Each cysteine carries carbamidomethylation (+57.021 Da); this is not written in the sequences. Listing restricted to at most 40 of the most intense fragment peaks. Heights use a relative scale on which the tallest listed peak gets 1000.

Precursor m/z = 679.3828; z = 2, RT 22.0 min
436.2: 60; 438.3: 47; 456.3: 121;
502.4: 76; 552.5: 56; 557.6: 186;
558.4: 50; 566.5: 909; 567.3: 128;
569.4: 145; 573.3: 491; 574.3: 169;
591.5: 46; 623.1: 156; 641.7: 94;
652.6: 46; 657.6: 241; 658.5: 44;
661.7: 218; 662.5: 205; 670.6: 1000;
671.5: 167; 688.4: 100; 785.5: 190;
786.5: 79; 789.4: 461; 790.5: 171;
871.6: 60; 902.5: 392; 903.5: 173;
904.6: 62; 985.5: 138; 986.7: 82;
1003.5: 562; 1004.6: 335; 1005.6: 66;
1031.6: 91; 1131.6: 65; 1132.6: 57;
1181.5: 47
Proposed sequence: LLKTLTDHNFR
Confidence in the match: 99%
Modifications: none
Molecular formula: C61H100N18O17
Calculated monoisotopic mass: 1356.7514 Da
Precursor error: -0.2 ppm
Bond coverage: 8 of 10
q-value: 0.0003
From protein: Cyclic di-AMP receptor A (darA, P37538)
Residues: 16-26
Taxon: Bacillus subtilis
Residues the ladder does not order: N9-R11
Interpreted peaks: 436.2 [y3]; 573.3 [y4]; 688.4 [y5]; 789.4 [y6]; 902.5 [y7]; 1003.5 [y8]; 502.4 [y8^2]; 1131.6 [y9]; 566.5 [y9^2]; 623.1 [y10^2]; 456.3 [b4]; 569.4 [b5]; 785.5 [b7]; 985.5 [y8-18]; 438.3 [b4-18]; 552.5 [b5-17]; 652.6 [b6-18]; 670.6 [p-18^2]; 574.3 [y4 iso1]; 786.5 [b7 iso1]; 790.5 [y6 iso1]; 903.5 [y7 iso1]; 986.7 [y8-18 iso1]; 1004.6 [y8 iso1]; 1132.6 [y9 iso1]

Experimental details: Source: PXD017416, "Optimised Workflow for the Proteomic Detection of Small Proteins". Sampled organism(s): Bacillus subtilis subsp. subtilis str. 168. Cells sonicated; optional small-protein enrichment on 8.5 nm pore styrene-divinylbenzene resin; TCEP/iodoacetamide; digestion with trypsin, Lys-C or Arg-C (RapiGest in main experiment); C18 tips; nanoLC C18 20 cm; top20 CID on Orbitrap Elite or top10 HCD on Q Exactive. Sample conditions: strain: 168 trp+; material: cells (intracellular proteins); extract: Arg-C digest; method: LTQ Orbitrap Elite, CID. Proteolysis was carried out with trypsin. The spectra were recorded with CID fragmentation. Fragment m/z values are accurate only to about 0.5.